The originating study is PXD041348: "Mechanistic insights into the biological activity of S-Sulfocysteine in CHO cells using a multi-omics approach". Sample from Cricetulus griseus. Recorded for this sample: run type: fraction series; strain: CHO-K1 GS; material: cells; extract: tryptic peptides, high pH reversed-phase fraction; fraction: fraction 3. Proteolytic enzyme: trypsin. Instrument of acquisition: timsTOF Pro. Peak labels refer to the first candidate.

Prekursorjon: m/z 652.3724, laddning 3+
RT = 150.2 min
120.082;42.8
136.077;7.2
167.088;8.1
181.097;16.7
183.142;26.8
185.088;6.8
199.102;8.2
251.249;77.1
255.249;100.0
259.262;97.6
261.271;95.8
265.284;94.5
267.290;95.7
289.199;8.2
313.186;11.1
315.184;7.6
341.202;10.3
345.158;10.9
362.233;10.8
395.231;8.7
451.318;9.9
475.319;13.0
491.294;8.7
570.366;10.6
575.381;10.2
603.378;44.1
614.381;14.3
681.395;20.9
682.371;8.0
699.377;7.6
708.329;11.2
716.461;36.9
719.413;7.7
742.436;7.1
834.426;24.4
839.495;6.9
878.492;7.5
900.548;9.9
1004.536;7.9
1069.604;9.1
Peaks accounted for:
451.318,y1
341.202,y3^2
708.329,b3
Possible peptides:
1. (tmtpro)-ENC(cam)ILNLLTEK(tmtpro) (prob. 45%)
2. (tmtpro)-GLPGERGRTGPAGAAGAR (prob. 5%)
The evidence is split between these peptides.